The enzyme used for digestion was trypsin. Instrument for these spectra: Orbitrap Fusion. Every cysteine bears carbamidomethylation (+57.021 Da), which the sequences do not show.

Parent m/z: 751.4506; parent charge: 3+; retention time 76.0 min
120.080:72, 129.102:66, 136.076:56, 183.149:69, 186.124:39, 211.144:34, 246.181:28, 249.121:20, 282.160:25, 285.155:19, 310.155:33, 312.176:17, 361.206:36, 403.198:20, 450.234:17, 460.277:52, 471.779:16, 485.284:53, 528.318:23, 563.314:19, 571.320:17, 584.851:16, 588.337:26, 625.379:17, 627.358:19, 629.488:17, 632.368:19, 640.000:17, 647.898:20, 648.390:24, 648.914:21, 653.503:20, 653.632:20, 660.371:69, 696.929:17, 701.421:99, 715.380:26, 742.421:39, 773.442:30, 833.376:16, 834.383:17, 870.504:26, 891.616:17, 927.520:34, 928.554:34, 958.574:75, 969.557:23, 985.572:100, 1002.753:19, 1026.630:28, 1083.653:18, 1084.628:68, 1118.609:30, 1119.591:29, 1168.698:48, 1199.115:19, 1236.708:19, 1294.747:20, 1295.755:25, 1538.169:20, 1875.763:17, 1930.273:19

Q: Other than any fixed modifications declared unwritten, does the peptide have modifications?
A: No, there is none to report.

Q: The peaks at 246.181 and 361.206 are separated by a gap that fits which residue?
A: Gap: 115.025 | Match: aspartate (D) | Residue mass: 115.027

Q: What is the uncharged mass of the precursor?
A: It comes to 2251.330 Da, via (m/z − 1.00728) × 3.

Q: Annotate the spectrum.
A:
246.181,y2
361.206,y3
460.277,y4
588.337,y5
701.421,y6
928.554,y8
985.572,y9
1084.628,y10
1294.747,y12
647.898,y12 2+
186.124,b2
958.574,b10
528.318,b11 2+
1168.698,b12
584.851,b12 2+
129.102,y1-H2O
571.320,y5-NH3
625.379,b13-H2O 2+
285.155,int GNI
450.234,int PPGPT
1295.755,y12 13C

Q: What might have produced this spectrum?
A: GKLPPGPTPLPIVGNILQVDVK
Reliability: 99%

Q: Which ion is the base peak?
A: The peak at m/z 985.572 is the ion y9, which here means the last 9 residues (GNILQVDVK), charge 1+.

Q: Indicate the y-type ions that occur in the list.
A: y2, y3, y4, y5, y6, y8, y9, y10 and y12.

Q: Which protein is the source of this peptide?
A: Cytochrome P450 2C70 (Cyp2c70, Q91W64), residues 27 to 48.